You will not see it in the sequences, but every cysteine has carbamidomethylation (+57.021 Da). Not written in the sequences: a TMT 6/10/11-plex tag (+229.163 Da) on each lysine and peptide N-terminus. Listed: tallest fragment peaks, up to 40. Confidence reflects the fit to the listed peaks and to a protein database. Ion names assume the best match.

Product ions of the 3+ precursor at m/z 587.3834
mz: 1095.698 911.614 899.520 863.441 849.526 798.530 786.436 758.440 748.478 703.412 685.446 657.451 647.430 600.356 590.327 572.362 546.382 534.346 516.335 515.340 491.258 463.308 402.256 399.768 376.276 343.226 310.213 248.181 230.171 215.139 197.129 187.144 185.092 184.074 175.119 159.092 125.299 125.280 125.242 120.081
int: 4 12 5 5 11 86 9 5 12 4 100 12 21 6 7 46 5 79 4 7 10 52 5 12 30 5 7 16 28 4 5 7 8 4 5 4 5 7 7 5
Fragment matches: [(376.276, "y1"), (463.308, "y2"), (534.346, "y3"), (647.430, "y4"), (748.478, "y5"), (849.526, "y6"), (402.256, "b2"), (515.340, "b3"), (572.362, "b4"), (685.446, "b5"), (798.530, "b6"), (911.614, "b7"), (516.335, "y3-H2O"), (1095.698, "b9-H2O"), (657.451, "a5"), (187.144, "internal-TI-CO"), (197.129, "internal-TI-H2O"), (215.139, "internal-TI"), (230.171, "cleaved tag")]
First choice: ATIGILITTIASK (0.99)
Modifications: only the fixed ones
Chemical formula: C75[13C]8H148N16[15N]2O22
Calculated mass: 1759.1225 Da
Backbone bonds with an ion: 11 of 12
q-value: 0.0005
Observed mass: 1759.128 Da

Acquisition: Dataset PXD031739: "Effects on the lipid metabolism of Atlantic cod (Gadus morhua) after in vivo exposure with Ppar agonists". In terms of species, the sample is from Gadus morhua. Sample conditions: material: liver. Proteins were cut into peptides with trypsin. Mass spectrometer Q Exactive, fragmentation HCD.